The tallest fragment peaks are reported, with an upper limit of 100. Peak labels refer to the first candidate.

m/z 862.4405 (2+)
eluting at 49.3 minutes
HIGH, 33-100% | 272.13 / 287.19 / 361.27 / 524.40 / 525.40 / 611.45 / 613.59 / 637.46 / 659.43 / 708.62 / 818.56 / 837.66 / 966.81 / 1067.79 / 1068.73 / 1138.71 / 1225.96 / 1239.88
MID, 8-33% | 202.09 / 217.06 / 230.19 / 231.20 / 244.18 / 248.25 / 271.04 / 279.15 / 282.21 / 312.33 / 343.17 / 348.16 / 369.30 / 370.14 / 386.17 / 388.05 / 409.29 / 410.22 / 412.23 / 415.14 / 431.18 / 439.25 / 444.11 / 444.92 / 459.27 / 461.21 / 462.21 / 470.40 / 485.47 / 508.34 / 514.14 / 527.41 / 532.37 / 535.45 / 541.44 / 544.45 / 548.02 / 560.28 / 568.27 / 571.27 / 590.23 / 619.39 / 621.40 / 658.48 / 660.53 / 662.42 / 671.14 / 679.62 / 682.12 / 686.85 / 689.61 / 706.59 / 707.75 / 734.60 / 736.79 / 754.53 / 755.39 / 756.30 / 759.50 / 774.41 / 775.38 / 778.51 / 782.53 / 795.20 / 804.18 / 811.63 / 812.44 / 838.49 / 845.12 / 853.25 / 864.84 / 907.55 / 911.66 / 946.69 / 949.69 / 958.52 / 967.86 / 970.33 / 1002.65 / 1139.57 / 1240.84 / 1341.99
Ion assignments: 248.25 = y2, 361.27 = y3, 485.47 = b6, 524.40 = y4, 568.27 = b7-H2O, 637.46 = y5, 706.59 = y13++, 708.62 = y6, 837.66 = y7, 838.49 = y7 isotope, 853.25 = prec-H2O++, 966.81 = y8, 967.86 = y8 isotope, 1067.79 = y9, 1068.73 = y9 isotope, 1138.71 = y10, 1139.57 = y10 isotope, 1239.88 = y11, 1240.84 = y11 isotope
Peptide call: VVGGGDTATEEALYLTK (prob. 99%)
Mods: none
Precursor error: -0.7 ppm
Explained intensity: 31%
Bonds covered: 11 of 16
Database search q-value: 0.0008
Measured neutral mass: 1722.866 Da
Peptide ends: one end was not made by the enzyme
Residues whose order the peaks leave open: V1-G4, G5-D6, T16-K17

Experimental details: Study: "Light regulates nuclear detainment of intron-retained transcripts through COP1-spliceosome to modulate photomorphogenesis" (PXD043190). organism=Arabidopsis thaliana. Immunoprecipitation of tagged DCS proteins, on-bead Lys-C/trypsin digestion, StageTip cleanup; Easy-nLC 1200 with a 35 cm C18 column, 75 min gradient; Orbitrap Eclipse DDA with HCD fragmentation and ion-trap MS2. Sample details: genotype: DCS4 overexpression (Flag tag); treatment: immunoprecipitation bait DCS4 (Flag tag). Cleaved with trypsin. Fragmentation mode: HCD. Expect fragment mass errors of up to 0.5 m/z.